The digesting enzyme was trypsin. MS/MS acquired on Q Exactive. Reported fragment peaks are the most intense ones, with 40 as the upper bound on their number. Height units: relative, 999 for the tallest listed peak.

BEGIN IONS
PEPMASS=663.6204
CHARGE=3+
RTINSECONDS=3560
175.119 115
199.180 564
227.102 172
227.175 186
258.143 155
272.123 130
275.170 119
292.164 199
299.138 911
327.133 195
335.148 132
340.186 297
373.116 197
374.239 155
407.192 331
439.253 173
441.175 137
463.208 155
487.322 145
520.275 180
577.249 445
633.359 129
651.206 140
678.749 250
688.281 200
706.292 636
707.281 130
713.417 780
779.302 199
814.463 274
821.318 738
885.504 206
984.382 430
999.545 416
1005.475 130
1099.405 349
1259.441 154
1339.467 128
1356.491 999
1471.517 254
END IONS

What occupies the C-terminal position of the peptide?
Residue: arginine (R).

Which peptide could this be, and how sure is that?
ILYKDPC(cam)DYDENQC(cam)R, 99%

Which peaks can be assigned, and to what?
[(175.119, "y1 +R"), (335.148, "y2 +C(cam)"), (463.208, "y3 +Q"), (577.249, "y4 +N"), (706.292, "y5 +E"), (821.318, "y6 +D"), (984.382, "y7 +Y"), (1099.405, "y8 +D"), (1259.441, "y9 +C(cam)"), (1356.491, "y10 +P"), (678.749, "y10^2"), (1471.517, "y11 +D"), (227.175, "b2 +IL"), (633.359, "b5 +YKD"), (1005.475, "b8 +PC(cam)D"), (688.281, "y5-H2O"), (1339.467, "y10-NH3"), (199.180, "a2"), (292.164, "internal YK"), (373.116, "internal DPC(cam)"), (407.192, "internal YKD"), (520.275, "internal LYKD"), (651.206, "internal PC(cam)DYD")]

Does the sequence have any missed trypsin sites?
Cleavage was missed after K4, for a total of 1.

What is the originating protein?
Chitin-binding type-2 domain-containing protein (MEDL_1454, A0A8S3PRA8), residues 145 to 159.